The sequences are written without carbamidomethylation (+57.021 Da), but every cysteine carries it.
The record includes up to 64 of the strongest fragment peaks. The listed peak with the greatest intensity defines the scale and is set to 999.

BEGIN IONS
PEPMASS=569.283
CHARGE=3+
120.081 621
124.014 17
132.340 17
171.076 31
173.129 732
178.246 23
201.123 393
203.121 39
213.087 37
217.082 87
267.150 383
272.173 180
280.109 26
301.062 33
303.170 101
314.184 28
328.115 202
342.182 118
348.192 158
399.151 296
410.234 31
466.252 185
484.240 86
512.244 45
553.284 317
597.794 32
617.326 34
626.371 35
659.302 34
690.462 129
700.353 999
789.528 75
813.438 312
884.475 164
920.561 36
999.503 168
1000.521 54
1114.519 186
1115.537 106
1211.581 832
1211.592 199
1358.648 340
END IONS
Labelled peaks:
- y2, 272.173
- y4, 466.252
- y5, 553.284
- y6, 700.353
- y7, 813.438
- y8, 884.475
- y9, 999.503
- y10, 1114.519
- y11, 1211.581
- y12, 1358.648
- b2, 201.123
- b3, 348.192
- a2, 173.129
- internal PD, 213.087
- internal PDD, 328.115
- internal PDDA, 399.151
- internal PDDAIF, 659.302
- immonium F, 120.081
Putative peptide: SLFFPDDAIFSGHPR
Reliability: 99%
Mods: none
Elemental formula: C80H112N20O22
Matched intensity: 78%
Bond coverage: 11 of 14
Taxon: Trichoplusia ni

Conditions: Organisms in this study: Spodoptera frugiperda and Trichoplusia ni. Experimental condition: strain: High Five; material: cells; extract: tryptic peptides, high pH reversed-phase prefractionated; method: MaxQuant Andromeda peak list, HCD FTMS. Proteins were subjected to digestion with trypsin. Fragment peaks have been charge-reduced to 1+ wherever their charge could be determined.